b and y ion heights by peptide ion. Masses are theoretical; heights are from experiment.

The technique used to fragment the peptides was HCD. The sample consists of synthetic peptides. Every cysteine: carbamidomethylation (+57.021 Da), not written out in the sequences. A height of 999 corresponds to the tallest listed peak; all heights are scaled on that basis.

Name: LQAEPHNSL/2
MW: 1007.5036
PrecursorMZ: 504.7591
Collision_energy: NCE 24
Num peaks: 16
132.102 118 y1
219.134 201 y2
242.150 561 b2
313.187 105 b3
395.696 17 b7^2+
439.212 224 b8^2+
442.230 76 b4
448.217 135 y8^2+
470.236 34 y4
567.289 368 y5
676.341 30 b6
696.331 93 y6
767.368 999 y7
790.384 217 b7
877.416 150 b8
895.427 71 y8

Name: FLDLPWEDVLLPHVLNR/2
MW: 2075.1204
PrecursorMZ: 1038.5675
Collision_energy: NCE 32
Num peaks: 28
175.119 86 y1
261.160 205 b2
289.162 42 y2
376.187 734 b3
402.246 102 y3
489.271 28 b4
501.314 54 y4
586.324 20 b5
638.373 49 y5
735.426 999 y6
745.909 12 y12^2+
772.403 8 b6
794.436 88 y13^2+
848.510 260 y7
850.978 16 y14^2+
901.445 8 b7
961.594 274 y8
1016.472 11 b8
1060.663 209 y9
1115.541 26 b9
1175.690 199 y10
1228.625 16 b10
1304.732 186 y11
1490.811 110 y12
1575.821 5 b13
1587.864 488 y13
1700.948 12 y14
1815.975 13 y15

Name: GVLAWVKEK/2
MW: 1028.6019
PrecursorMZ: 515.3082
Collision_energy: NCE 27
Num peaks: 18
147.113 80 y1
157.097 268 b2
270.181 455 b3
276.155 69 y2
341.218 172 b4
345.203 61 y5^2+
380.721 99 y6^2+
404.250 146 y3
437.263 999 y7^2+
486.797 46 y8^2+
503.319 266 y4
527.298 67 b5
626.366 44 b6
689.398 669 y5
754.461 6 b7
760.435 805 y6
873.519 497 y7
883.504 63 b8

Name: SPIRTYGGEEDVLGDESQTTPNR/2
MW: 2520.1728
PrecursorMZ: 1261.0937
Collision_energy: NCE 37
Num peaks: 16
175.119 248 y1
185.092 216 b2
298.176 103 b3
386.215 456 y3
454.277 156 b4
487.262 83 y4
803.401 251 y7
932.443 999 y8
961.474 194 b9
1104.492 291 y10
1205.543 698 b11
1217.576 180 y11
1217.578 180 y22^2+
1304.612 155 b12
1316.644 501 y12
1589.744 384 b15

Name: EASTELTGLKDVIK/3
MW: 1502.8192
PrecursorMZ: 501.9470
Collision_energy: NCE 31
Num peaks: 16
147.113 526 y1
201.087 127 b2
260.197 101 y2
359.265 91 y3
386.750 103 y7^2+
437.274 370 y8^2+
474.292 110 y4
493.816 543 y9^2+
558.337 999 y10^2+
602.387 83 y5
608.861 635 y11^2+
652.377 842 y12^2+
687.896 103 y13^2+
772.493 155 y7
873.540 190 y8
986.624 51 y9

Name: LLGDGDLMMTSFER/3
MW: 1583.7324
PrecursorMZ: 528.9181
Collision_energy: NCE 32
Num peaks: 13
175.119 739 y1
226.119 59 y3^2+
227.175 999 b2
284.197 52 b3
304.162 130 y2
399.224 153 b4
451.230 264 y3
538.262 324 y4
571.272 270 b6
639.310 460 y5
684.356 122 b7
770.350 704 y6
901.391 316 y7

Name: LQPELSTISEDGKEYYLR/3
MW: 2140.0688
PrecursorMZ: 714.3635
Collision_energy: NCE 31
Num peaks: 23
175.119 122 y1
242.150 614 b2
288.203 48 y2
451.266 67 y3
464.748 49 y7^2+
522.261 30 y8^2+
614.330 134 y4
630.299 75 y10^2+
686.841 45 y11^2+
737.365 88 y12^2+
743.372 132 y5
780.881 295 y13^2+
837.423 343 y14^2+
871.467 26 y6
901.944 173 y15^2+
928.489 245 y7
950.470 999 y16^2+
1043.516 154 y8
1172.558 107 y9
1259.590 396 y10
1372.674 106 y11
1473.722 65 y12
1560.754 76 y13